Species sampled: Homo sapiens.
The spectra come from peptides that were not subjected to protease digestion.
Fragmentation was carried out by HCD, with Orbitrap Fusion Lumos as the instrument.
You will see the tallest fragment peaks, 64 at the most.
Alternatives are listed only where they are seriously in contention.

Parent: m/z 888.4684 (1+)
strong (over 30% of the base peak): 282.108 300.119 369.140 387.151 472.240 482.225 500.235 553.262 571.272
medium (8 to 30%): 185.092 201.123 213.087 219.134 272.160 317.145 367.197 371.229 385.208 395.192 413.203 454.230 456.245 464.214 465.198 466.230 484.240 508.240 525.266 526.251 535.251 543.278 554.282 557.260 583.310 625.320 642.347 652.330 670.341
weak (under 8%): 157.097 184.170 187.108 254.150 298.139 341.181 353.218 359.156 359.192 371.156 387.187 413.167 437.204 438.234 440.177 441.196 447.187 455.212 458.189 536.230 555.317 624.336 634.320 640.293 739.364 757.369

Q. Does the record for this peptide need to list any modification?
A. No modification to report.

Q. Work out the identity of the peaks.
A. 157.10 -> a2; 185.09 -> b2; 187.11 -> VS internal; 201.12 -> y2-H2O; 213.09 -> PD internal; 219.13 -> y2; 254.15 -> SLA-H2O internal; 272.16 -> SLA internal; 300.12 -> b3; 359.16 -> a4; 369.14 -> b4-H2O; 371.23 -> y4-H2O; 387.15 -> b4; 387.19 -> DSLA internal; 413.20 -> PDSL internal; 472.24 -> a5; 482.23 -> b5-H2O; 484.24 -> PDSLA internal; 500.24 -> b5; 543.28 -> a6; 553.26 -> b6-H2O; 571.27 -> b6; 583.31 -> PDSLAV internal; 642.35 -> a7; 652.33 -> b7-H2O; 670.34 -> b7; 739.36 -> b8-H2O; 757.37 -> b8

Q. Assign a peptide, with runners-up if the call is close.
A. SPDSLAVSL
Probability: 99%
Other candidates: none in contention

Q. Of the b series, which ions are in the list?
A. b2, b3, b4, b5, b6, b7 and b8.

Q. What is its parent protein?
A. Immunoglobulin kappa variable 4-1 (IGKV4-1, P06312), residues 27 to 35.

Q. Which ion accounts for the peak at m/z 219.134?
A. Ion: y2. m/z: 219.134. Corresponds to the last 2 residues (SL), charge 1+.

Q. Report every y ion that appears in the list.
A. y2.